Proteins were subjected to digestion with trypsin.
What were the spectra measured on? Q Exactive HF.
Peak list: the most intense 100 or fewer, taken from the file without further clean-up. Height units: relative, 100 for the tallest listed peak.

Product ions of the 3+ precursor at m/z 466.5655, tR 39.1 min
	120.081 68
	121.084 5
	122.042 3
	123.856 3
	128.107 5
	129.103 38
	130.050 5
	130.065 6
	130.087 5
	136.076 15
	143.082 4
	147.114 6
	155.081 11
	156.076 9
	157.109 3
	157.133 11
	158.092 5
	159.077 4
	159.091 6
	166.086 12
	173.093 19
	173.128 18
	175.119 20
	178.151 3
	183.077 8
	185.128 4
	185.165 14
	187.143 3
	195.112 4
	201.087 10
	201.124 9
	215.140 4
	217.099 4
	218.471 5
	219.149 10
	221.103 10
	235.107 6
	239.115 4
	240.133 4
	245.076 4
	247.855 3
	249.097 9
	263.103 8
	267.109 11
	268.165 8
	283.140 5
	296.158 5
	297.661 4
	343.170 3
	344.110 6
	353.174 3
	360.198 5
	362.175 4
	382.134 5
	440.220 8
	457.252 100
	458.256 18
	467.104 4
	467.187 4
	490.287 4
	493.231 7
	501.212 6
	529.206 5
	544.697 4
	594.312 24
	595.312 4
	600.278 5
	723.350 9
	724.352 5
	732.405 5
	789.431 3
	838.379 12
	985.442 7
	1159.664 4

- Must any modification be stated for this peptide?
  No.

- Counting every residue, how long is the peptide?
  Length: 12 residues.

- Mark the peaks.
  y1 175.119
y3 360.198
y4 457.252
y5 594.312
y5(2+) 297.661
y6 723.350
y6(2+) 362.175
y7 838.379
y8 985.442
y8(2+) 493.231
b2 201.087
y1-18 157.109
y1-17 158.092
y3-17 343.170
y4-17 440.220
y6-18(2+) 353.174
b2-18 183.077
b3-18 296.158
a2 173.093
int. AI-28 157.133
int. AI 185.128
int. FD-28 235.107
int. EH-28 239.115
int. DE 245.076
int. EH-18 249.097
int. FD 263.103
int. EH 267.109
int. PNA 283.140
int. DEH 382.134
int. FDEH 529.206
F immonium 120.081
F immonium isotope 121.084
y4 isotope 458.256
y5 isotope 595.312
y6 isotope 724.352

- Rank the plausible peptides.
  EAIVFDEHPNAR (very high)

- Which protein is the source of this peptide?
  Fructose-1,6-bisphosphatase (An04g05300, A0A254TY01, Aspergillus niger), residues 113 to 124 (shared; other genes: 2).

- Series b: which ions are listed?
  b2.

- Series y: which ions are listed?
  y1, y3, y4, y5, y6, y7 and y8.

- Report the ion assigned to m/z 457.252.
  m/z 457.252, ion y4, the last 4 residues (PNAR), charge 1+.